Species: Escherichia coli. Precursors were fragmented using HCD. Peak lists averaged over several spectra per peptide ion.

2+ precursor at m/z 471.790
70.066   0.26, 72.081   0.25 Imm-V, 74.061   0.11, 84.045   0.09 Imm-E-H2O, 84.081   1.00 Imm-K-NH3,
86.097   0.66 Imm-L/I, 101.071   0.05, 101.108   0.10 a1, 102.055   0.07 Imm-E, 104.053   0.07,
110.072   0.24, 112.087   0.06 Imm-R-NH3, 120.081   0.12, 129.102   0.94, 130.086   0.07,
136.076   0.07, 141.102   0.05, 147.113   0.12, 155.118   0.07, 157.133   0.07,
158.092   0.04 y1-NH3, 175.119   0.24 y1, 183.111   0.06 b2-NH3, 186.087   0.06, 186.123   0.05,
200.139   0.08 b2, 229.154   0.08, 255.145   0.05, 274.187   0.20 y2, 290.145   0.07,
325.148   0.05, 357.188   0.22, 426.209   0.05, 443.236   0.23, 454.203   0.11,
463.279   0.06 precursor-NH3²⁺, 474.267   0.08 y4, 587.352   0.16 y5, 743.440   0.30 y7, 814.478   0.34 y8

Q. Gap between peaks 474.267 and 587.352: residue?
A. Measured gap 113.085 versus residue mass 113.084: a match to leucine or isoleucine (L/I).

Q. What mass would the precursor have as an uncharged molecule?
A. A neutral mass of 941.565 Da follows from (m/z − 1.00728) × 2.

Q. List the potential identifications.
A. {"KAGVLAEVR": "confident"}

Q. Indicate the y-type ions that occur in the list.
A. y1, y2, y4, y5, y7 and y8.

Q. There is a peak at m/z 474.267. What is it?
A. That's y4 at m/z 474.267, in other words the last 4 residues (AEVR), charge 1+.

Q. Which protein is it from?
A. Small ribosomal subunit protein bS21 (rpsU, P68679), residues 25 to 33.

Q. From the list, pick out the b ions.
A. b2.